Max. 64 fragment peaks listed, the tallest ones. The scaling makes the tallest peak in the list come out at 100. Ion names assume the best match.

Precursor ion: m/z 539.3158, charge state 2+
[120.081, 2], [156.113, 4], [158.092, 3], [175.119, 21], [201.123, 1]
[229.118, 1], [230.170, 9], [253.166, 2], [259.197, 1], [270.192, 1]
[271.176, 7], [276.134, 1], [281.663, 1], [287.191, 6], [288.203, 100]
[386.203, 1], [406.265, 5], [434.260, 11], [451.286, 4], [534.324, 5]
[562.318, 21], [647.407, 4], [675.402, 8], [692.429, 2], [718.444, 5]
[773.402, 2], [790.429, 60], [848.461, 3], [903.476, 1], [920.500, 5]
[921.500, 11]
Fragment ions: y1 +R 175.119; y2 +I 288.203; b1 +[+229.1629]-G 287.191; b2 +F 434.260; b3 +Q 562.318; b4 +L 675.402; b5 +D 790.429; y1-NH3 158.092; y2-H2O 270.192; y2-NH3 271.176; y3-NH3 386.203; b5-NH3 773.402; a1 259.197; a2 406.265; a3 534.324; a4 647.407; int(LD-CO) 201.123; int(LD) 229.118; int(FQ) 276.134; F immonium 120.081; cleaved tag 230.170
Call: [+229.1629]-GFQLDIR - 99%
Mods: a TMT 6/10/11-plex tag on the N-terminus | Formula: C46[13C]4H81N12[15N]O13 | Error: -1.0 ppm | Cleavages seen: 6 of 6 | Protein match: Fibrillin-1 (Fbn1, Q61554) | Position in protein: 481-487

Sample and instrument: Species sampled: Mus musculus. Sample details: strain: C57BL/6J; genotype: wild type. Cleavage enzyme: trypsin. Measured on Orbitrap Fusion Lumos.